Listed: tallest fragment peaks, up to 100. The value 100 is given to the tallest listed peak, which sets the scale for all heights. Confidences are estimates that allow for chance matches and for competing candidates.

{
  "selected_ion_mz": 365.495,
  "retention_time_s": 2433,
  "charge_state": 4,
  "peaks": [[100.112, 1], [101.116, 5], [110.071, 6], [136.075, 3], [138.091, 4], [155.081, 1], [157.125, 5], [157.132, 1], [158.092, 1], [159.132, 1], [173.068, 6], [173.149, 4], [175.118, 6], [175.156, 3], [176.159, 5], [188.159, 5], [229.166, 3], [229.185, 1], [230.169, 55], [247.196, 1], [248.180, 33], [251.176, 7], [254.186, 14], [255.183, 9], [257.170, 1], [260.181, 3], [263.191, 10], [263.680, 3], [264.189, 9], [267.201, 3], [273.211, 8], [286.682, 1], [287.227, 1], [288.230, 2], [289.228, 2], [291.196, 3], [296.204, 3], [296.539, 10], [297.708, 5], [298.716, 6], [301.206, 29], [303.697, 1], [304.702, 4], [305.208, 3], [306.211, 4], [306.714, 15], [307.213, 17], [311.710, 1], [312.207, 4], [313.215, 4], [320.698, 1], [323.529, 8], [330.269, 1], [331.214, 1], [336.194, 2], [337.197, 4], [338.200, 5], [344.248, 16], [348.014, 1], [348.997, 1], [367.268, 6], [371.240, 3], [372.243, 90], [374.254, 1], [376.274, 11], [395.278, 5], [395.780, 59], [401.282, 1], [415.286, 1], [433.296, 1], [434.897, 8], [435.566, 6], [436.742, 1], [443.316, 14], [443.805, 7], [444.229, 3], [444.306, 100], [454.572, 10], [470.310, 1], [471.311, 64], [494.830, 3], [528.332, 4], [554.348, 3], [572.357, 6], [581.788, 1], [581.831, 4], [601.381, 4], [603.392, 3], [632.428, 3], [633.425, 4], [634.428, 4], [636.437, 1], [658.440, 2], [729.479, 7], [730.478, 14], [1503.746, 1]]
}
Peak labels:
y1 +K(+229.16) 376.274
y2 2+ +K(+229.16) 367.268
y3 2+ +G 395.780
y3 3+ 264.189
y4 2+ +P 444.306
y4 3+ 296.539
y5 2+ +T 494.830
b1 +(+229.16)-A 301.206
b2 +A 372.243
b3 +V 471.311
b4 +T 572.357
b4-H2O 554.348
a1 273.211
a2 344.248
a3 443.316
internal PG 155.081
internal GK(+229.16) 415.286
tag ion 230.169
Proposed peptide: (+229.16)-AAVTPGK(+229.16)K(+229.16)
Match confidence: 99%
Molecular formula: C58[13C]12H122N13[15N]3O16 | Calculated monoisotopic mass: 1457.9538 Da | Explained intensity: 58% | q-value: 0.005 | Neutral mass: 1457.951 Da | Order not fixed by the main ion series: none

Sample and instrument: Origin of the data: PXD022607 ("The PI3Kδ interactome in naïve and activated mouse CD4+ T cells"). Derived from Mus musculus. Sample details: material: CD4+ T cell blasts; extract: streptavidin affinity purification; mixed: p110δ-AviTag vs control pull-down, unstimulated vs TCR-stimulated. The digest was prepared with trypsin. Data were collected with HCD fragmentation on Q Exactive Plus.